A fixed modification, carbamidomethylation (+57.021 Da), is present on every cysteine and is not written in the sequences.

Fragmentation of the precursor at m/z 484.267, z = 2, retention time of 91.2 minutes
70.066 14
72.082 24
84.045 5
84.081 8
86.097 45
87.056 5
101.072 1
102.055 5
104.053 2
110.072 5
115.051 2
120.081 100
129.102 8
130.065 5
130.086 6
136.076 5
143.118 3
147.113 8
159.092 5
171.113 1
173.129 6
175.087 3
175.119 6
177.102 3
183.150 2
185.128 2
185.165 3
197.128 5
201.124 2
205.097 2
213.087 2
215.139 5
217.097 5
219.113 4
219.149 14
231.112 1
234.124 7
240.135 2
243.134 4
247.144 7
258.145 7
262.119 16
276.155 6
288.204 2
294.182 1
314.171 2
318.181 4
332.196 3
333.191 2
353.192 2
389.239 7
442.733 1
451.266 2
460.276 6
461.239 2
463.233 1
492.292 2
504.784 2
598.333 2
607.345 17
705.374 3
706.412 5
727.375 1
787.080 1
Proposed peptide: GGFVFALEK, probability 99%
Molecular formula: C47H70N10O12
Neutral mass: 966.519 Da
Residues the ladder does not order: none
Peak identities: 72.082 V immonium; 84.045 E-18 immonium; 84.081 K-17 immonium; 86.097 L/I immonium; 87.056 a2; 102.055 E immonium; 115.051 b2; 120.081 F immonium; 129.102 y1-18; 130.086 y1-17; 147.113 y1; 177.102 internal-GF-28; 185.128 internal-AL; 205.097 internal-GF; 215.139 internal-LE-28; 219.113 internal-FA; 219.149 internal-FV-28; 234.124 a3; 243.134 internal-LE; 247.144 internal-FV; 258.145 y2-18; 262.119 b3; 276.155 y2; 314.171 internal-ALE; 318.181 internal-VFA; 332.196 internal-FAL; 389.239 y3; 460.276 y4; 461.239 internal-FALE; 607.345 y5; 706.412 y6

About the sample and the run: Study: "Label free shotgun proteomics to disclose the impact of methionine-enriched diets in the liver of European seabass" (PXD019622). The sample originates from Dicentrarchus labrax. Experimental condition: material: liver; time: 85 days of feeding. Proteins were proteolysed with trypsin. Recorded on Q Exactive.